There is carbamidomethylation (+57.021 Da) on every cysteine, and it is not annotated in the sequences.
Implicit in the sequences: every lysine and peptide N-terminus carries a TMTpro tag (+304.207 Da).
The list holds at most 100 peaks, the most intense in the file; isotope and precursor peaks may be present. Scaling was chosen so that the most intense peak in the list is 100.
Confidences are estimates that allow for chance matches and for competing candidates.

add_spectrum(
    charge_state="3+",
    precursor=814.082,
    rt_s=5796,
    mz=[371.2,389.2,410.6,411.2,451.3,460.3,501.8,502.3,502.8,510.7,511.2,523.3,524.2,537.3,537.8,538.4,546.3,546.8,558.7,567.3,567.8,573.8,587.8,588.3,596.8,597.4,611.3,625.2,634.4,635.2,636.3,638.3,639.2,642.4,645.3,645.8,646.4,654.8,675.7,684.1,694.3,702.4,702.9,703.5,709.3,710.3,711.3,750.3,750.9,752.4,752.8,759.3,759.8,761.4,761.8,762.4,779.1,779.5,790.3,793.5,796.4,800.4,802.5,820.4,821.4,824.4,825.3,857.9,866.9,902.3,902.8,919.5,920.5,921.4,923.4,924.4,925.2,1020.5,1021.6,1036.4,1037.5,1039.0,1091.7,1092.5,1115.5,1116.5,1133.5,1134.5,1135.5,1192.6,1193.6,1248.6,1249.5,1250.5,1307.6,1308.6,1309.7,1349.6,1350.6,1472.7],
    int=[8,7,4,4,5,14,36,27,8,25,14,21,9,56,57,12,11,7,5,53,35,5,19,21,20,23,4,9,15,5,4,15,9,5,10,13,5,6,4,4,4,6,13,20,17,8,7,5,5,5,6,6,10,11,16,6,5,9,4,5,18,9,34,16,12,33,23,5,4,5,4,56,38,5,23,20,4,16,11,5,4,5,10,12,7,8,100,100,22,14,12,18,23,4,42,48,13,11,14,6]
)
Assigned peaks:
* 1133.5 = y10 or b18(2+)
* 919.5 = b5
* 567.3 = y10(2+)
* 1307.6 = b9
* 920.5 = b5 M+1
* 824.4 = y7
* 923.4 = y8
* 523.3 = y4
* 1248.6 = y11
* 709.3 = y6
* 820.4 = b4
* 761.8 = y14(2+)
* 1020.5 = b6
* 638.3 = y5
* 634.4 = b3
* 1192.6 = b8
* 702.9 = b10(2+)
* 1193.6 = b8 M+1
* 1021.6 = b6 M+1
* 1349.6 = y12
* 1091.7 = b7
* 625.2 = y11(2+)
* 524.2 = y4 M+1
* 710.3 = y6 M+1
* 1116.5 = y10-NH3
* 1115.5 = y10-H2O
* 635.2 = b3 M+1
* 1036.4 = y9
* 752.4 = y14-H2O(2+)
* 1037.5 = y9 M+1
Rank 1: ITDWVTATDPIVDADGTW(+3.99)R - very likely, 85%; alternatively other - long shot, 15%
Modified residues: oxidation to kynurenine on W18 | Formula: C102[13C]7H167N25[15N]2O36 | Theoretical neutral mass: 2439.2243 Da | Intensity explained: 38% | Source protein: Outer membrane stress sensor protease DegS (KY5_2774, A0A291Q840) | Residues: 222-240 | Neutral mass: 2439.224 Da | Residues the ladder does not order: I1-D3, G16-R19

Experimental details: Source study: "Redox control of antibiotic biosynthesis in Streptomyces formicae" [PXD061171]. The sample under study is from Streptomyces formicae. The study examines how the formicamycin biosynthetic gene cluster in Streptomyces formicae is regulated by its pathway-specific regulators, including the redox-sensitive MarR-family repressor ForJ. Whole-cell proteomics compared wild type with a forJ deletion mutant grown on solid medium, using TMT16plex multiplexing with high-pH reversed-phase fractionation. Recorded for this sample: material: whole-cell biomass; medium: SFM agar; time: 5 days growth. The digestion used trypsin. Instrument: Orbitrap Eclipse; fragmentation: CID. Low-resolution MS/MS; allow 0.5 m/z on fragment masses.